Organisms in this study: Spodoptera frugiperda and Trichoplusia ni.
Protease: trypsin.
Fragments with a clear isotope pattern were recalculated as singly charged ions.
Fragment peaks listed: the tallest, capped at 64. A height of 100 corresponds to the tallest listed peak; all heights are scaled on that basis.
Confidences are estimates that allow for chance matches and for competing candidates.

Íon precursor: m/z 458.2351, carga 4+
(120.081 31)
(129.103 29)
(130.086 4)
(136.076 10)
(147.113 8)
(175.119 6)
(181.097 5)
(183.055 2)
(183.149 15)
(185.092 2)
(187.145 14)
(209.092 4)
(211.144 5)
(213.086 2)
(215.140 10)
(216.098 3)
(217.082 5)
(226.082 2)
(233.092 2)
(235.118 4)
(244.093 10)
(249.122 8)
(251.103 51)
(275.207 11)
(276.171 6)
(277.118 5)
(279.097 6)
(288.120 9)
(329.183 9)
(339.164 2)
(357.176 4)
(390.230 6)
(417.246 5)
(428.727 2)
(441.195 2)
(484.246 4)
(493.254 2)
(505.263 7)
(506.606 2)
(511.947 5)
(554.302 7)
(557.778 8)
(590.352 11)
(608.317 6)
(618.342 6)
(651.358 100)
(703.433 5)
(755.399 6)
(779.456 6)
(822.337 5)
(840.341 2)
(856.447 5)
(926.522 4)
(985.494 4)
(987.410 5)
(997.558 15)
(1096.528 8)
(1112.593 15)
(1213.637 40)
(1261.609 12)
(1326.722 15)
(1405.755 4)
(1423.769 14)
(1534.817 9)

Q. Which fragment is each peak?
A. 120.081 = imm. F | 136.076 = imm. Y | 175.119 = y1 | 183.149 = internal PL-CO | 187.145 = internal LT-CO | 211.144 = internal PL | 215.140 = internal LT | 217.082 = internal TD | 235.118 = internal PH | 251.103 = a2 | 276.171 = internal FK | 279.097 = b2 | 288.120 = internal TDA | 390.230 = y6++ | 417.246 = y3 | 554.302 = y4 | 651.358 = y5 | 779.456 = y6 | 926.522 = y7 | 997.558 = y8 | 1112.593 = y9 | 1213.637 = y10 | 1326.722 = y11 | 1405.755 = y12-H2O | 1423.769 = y12 | 1534.817 = y13-NH3

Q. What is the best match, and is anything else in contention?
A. DYQPLTDAFKPHIER (0.99)

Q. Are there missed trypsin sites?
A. No missed cleavages.

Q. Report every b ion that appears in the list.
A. b2.

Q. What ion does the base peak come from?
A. Peak at m/z 651.358, assigned y5: the last 5 residues (PHIER), charge 1+.

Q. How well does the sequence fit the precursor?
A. The calculated value is m/z 458.2350, and the resulting error is +0.3 ppm.